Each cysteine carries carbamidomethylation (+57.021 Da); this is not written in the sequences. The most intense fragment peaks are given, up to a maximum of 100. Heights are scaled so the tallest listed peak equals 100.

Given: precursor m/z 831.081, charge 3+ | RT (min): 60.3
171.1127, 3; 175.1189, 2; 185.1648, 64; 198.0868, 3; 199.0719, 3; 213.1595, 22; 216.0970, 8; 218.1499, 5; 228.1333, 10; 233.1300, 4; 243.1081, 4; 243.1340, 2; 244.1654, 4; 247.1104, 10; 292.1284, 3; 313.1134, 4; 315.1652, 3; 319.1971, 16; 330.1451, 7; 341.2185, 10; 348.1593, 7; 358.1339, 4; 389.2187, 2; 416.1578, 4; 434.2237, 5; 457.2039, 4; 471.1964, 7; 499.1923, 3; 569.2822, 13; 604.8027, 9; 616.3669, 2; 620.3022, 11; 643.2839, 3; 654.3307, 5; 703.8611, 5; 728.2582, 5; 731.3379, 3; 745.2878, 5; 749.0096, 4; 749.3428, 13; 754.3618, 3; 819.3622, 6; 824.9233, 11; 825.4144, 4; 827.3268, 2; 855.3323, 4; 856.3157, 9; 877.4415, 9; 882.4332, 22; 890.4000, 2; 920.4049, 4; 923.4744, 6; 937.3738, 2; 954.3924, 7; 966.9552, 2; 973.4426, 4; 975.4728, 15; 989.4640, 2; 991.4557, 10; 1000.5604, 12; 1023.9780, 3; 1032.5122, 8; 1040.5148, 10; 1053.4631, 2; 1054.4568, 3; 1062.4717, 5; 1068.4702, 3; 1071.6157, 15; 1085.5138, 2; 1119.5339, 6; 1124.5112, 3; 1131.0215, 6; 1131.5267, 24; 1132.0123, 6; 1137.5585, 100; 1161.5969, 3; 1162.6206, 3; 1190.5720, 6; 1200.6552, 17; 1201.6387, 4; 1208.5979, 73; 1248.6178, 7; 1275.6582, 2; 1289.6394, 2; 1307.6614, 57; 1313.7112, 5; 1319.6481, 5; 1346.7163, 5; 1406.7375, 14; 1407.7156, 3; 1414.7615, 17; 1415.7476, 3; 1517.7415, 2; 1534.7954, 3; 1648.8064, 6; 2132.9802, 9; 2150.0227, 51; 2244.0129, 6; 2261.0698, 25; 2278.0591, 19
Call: LVQSNWDNQVVAPYKEWDTAK, very strong
PTMs: none
Monoisotopic mass: 2490.2179 Da
Share of listed intensity explained: 67%
Source protein: MSC1 protein (SMACR_07332, A0A8S8ZCX6)
Organism: Sordaria macrospora
Matched peaks: y9 at 1137.5585, y10 at 1208.5979, a2 at 185.1648, y11 at 1307.6614, y19-H2O at 2261.0698, y19-NH3²⁺ at 1131.5267, b2 at 213.1595, y15²⁺ at 882.4332, y3 at 319.1971, y16²⁺ at 975.4728, y12 at 1406.7375, y6 at 749.3428, y9²⁺ at 569.2822, y5 at 620.3022, y14²⁺ at 824.9233, internal VQ at 228.1333, b3 at 341.2185, y8 at 1040.5148, y10²⁺ at 604.8027, y18-H2O at 2132.9802, y7 at 877.4415, y17²⁺ at 1032.5122, internal QS at 216.0970, y14 at 1648.8064, y9-H2O at 1119.5339, y19-H2O²⁺ at 1131.0215, internal PYKEWD at 819.3622, y10-H2O at 1190.5720, y11²⁺ at 654.3307, y2 at 218.1499, y4 at 434.2237, y12²⁺ at 703.8611, internal DNQV at 457.2039, prec-NH3³⁺ at 825.4144, internal NQ at 243.1081, internal NWD at 416.1578, internal DNQ at 358.1339, internal VA at 171.1127, y6-H2O at 731.3379, internal QS-H2O at 198.0868, y13 at 1534.7954, internal VQS at 315.1652, y17-NH3²⁺ at 1023.9780, b9-NH3 at 1068.4702, b9 at 1085.5138, y16-NH3²⁺ at 966.9552, y13-NH3 at 1517.7415, y11-H2O at 1289.6394, internal PYK at 389.2187

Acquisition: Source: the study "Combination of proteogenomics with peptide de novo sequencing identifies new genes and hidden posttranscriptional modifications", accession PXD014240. Source organism: Sordaria macrospora. Sample conditions: strain: R19027 (wild type); genotype: wild type; genome: PRJNA391581; material: mycelium; time: 7 days; medium: BMM liquid medium; method: trypsin digestion, pH 8. Digestion of the proteins employed trypsin.